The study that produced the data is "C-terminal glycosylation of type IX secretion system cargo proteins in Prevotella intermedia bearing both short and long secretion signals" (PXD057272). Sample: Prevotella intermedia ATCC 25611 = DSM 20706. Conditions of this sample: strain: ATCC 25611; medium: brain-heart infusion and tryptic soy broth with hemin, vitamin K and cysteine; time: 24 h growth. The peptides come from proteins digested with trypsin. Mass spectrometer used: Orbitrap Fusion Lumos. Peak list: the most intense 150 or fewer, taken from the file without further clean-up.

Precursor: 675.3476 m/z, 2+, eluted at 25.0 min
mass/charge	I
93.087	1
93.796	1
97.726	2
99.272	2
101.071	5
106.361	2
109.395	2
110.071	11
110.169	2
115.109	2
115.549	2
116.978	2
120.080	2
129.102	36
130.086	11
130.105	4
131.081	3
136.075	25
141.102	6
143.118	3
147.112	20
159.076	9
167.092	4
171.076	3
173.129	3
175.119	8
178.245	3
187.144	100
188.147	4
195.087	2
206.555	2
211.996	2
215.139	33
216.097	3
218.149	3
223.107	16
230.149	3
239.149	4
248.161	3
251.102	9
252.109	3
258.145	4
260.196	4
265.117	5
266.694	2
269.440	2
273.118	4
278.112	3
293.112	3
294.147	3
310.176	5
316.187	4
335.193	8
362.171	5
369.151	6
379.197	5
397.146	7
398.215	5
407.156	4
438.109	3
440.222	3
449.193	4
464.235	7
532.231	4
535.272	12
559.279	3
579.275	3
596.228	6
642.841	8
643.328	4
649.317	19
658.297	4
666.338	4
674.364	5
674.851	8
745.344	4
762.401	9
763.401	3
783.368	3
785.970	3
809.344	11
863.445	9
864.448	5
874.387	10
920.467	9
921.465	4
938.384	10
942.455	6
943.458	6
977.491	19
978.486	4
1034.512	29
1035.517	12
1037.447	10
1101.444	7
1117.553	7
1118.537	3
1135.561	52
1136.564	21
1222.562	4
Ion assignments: y1-H2O (129.102), y1-NH3 (130.086), y1-H2O+i (130.105), internal TG-CO (131.081), y1 (147.112), internal TG (159.076), a2 (187.144), a2+i (188.147), b2 (215.139), internal TGG (216.097), y2-H2O (230.149), y2 (248.161), internal TGGG (273.118), b3 (316.187), y3 (335.193), y4 (464.235), y5 (535.272), y12-H2O(2+) (559.279), y6 (649.317), precursor-H2O(2+) (666.338), y7 (762.401), y7+i (763.401), y8 (863.445), y8+i (864.448), y9 (920.467), y9+i (921.465), y10 (977.491), y10+i (978.486), y11 (1034.512), y11+i (1035.517), y12-H2O (1117.553), y12-NH3 (1118.537), y12 (1135.561), y12+i (1136.564)
Candidate: TITGGGTLNAESTK
Certainty: 99%
PTMs: none
Molecular formula: C55H96N16O23
Theoretical neutral mass: 1348.6834 Da
Share of listed intensity explained: 60%
Backbone bonds with an ion: 12 of 13
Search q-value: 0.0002
Species: Prevotella intermedia
Neutral mass: 1348.681 Da
Specificity: one end was not made by the enzyme